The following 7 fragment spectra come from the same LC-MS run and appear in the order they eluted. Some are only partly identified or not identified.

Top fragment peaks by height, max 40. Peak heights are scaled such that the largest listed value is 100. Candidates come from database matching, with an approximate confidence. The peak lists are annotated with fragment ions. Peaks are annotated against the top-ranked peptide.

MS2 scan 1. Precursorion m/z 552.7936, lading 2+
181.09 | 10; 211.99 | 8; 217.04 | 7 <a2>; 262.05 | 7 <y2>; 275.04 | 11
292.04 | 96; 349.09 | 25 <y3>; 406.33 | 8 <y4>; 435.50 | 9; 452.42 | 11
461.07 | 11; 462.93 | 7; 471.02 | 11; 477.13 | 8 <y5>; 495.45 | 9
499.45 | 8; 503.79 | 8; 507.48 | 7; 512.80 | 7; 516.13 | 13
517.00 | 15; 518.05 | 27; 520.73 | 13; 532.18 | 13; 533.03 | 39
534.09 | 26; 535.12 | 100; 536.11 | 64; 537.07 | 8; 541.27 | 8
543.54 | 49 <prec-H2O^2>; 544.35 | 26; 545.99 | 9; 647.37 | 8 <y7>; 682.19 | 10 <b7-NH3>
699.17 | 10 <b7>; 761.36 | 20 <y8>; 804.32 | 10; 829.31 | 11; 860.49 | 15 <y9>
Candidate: MLVNGLAGSSR (98%)
Elemental formula: C45H81N15O15S | Mass error: -2.8 ppm

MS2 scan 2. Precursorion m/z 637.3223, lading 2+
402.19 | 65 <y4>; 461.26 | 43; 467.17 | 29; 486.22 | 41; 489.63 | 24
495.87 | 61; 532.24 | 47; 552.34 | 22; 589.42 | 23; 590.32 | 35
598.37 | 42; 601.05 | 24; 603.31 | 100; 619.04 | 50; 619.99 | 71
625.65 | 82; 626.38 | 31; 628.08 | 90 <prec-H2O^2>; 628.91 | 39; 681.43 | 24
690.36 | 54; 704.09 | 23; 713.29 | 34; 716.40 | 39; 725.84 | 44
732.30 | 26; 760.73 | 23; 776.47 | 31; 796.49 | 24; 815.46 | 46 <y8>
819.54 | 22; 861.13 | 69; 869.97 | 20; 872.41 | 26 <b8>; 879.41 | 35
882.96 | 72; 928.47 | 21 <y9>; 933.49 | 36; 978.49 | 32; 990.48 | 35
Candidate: TDELNDALGGLR (90%)
Elemental formula: C52H88N16O21 | Mass error: -0.7 ppm

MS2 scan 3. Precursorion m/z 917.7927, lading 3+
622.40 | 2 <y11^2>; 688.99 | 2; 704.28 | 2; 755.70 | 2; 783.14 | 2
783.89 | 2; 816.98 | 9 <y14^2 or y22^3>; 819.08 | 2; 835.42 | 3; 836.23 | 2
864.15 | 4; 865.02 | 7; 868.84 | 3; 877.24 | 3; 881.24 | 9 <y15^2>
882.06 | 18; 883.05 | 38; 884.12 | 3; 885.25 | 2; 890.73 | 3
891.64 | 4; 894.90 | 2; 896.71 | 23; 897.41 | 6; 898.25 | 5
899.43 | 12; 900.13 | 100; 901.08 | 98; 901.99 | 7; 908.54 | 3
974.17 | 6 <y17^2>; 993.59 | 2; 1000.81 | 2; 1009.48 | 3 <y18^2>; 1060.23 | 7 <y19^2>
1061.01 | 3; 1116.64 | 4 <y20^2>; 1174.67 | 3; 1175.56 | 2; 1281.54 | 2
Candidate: [Acetyl]-M[Oxidation]NTDITASVKPEYPVVDRNPAFTK (90%)
Elemental formula: C121H191N31O40S | Mass error: -0.8 ppm

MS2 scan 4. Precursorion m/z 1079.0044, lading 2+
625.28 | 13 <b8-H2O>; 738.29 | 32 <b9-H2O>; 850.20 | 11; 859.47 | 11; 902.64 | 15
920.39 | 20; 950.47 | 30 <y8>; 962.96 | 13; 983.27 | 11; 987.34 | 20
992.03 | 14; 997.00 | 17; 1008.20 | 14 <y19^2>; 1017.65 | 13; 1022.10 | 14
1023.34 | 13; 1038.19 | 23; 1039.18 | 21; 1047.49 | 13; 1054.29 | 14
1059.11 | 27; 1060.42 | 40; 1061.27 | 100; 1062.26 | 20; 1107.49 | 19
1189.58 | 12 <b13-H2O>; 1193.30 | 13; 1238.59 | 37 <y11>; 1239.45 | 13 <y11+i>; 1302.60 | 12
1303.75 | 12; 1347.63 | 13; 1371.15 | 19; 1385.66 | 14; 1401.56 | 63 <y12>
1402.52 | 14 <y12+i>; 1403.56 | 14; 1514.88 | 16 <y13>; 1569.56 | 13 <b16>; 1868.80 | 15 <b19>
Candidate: AAGSGGELLYC[Carbamidomethyl]GATNFDAINR (90%)
Elemental formula: C91H141N27O32S | Mass error: -0.7 ppm

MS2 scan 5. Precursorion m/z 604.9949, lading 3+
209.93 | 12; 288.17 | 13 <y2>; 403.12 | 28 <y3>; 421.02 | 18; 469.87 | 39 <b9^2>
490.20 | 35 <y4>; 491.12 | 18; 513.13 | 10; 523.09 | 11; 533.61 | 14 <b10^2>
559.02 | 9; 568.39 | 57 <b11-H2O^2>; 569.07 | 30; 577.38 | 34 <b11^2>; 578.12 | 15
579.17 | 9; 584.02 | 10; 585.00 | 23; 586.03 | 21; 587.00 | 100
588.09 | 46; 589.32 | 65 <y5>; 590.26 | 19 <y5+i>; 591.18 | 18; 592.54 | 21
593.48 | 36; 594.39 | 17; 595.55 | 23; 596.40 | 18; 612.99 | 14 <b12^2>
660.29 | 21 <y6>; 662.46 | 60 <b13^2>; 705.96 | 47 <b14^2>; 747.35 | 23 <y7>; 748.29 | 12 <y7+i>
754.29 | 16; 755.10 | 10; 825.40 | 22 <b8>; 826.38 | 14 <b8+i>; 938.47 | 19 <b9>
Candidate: VPAEVVTEIQSAVSDLR (99%)
Elemental formula: C78H133N21O28 | Mass error: -0.0 ppm

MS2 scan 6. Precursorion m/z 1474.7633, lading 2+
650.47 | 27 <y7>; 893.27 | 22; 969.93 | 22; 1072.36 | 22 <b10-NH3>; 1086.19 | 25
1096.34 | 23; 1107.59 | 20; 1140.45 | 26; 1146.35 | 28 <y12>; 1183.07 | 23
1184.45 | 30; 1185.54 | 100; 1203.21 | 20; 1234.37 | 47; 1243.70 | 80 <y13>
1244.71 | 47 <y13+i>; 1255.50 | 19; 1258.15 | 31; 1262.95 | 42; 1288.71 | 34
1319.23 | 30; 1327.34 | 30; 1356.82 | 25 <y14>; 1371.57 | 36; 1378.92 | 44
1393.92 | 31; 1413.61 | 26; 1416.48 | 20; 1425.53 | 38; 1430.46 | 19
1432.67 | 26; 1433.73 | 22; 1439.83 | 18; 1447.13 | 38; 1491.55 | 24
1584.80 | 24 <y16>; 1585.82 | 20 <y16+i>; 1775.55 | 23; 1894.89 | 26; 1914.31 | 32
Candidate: LQDIFSQLGSSSTIDLPQVAVVGSQSSGK (60%)

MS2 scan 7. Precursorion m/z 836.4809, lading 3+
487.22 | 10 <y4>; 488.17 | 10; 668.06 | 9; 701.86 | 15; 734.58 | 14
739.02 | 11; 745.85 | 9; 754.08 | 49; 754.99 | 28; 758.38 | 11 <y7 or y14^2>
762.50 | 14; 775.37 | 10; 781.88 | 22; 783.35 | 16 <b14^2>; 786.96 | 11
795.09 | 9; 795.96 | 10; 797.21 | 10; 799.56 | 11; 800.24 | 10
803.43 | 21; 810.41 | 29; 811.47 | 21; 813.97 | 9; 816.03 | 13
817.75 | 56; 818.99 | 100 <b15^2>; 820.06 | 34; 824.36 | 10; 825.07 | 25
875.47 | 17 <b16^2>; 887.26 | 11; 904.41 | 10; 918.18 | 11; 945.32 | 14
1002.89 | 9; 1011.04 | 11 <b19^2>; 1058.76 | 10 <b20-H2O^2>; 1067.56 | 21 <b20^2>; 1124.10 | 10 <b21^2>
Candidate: QKPLLIVAEDLESEALGTLILNK (45%); QKPLLIVAEDLESEALGTLIINK (45%)

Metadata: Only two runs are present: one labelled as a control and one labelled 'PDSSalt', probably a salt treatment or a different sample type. Protein digestion was performed with trypsin. How were the ions fragmented? By CID. Fragment masses are of low resolution, good to about 0.5 m/z.